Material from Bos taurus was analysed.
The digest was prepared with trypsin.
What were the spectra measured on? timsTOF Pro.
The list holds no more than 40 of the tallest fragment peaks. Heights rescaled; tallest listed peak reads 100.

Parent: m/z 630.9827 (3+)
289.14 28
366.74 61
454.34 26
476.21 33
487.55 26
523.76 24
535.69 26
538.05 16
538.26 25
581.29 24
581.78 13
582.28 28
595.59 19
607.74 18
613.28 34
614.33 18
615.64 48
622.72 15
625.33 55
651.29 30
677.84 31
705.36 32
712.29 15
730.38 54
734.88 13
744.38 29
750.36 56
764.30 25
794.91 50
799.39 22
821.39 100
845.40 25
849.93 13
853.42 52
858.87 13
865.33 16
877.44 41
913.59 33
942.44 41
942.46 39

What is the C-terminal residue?
R (arginine).

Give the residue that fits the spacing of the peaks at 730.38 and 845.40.
Gap of 115.02 observed, consistent with residue mass 115.03 for aspartate (D).

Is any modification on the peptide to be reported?
Negative.

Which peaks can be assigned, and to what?
m/z 730.38: y6
m/z 845.40: y7
m/z 942.46: y8
m/z 734.88: y14++
m/z 799.39: y15++
m/z 877.44: y17++
m/z 651.29: b7
m/z 750.36: b8
m/z 821.39: b9
m/z 523.76: b11++
m/z 581.29: b12++

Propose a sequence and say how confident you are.
HGVEGGNVAKPDPEVTER
ID confidence: very high, 99%
Other candidates: n/a

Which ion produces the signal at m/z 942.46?
For m/z 942.46, the assignment is y8: the last 8 residues (PDPEVTER), charge 1+.

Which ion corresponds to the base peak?
Identity of m/z 821.39: b9 - the first 9 residues (HGVEGGNVA), charge 1+.

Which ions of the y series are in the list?
y6, y7, y8, y14, y15 and y17.

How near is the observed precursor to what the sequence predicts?
That is an error of +1.6 ppm, since the calculated m/z is 630.9817.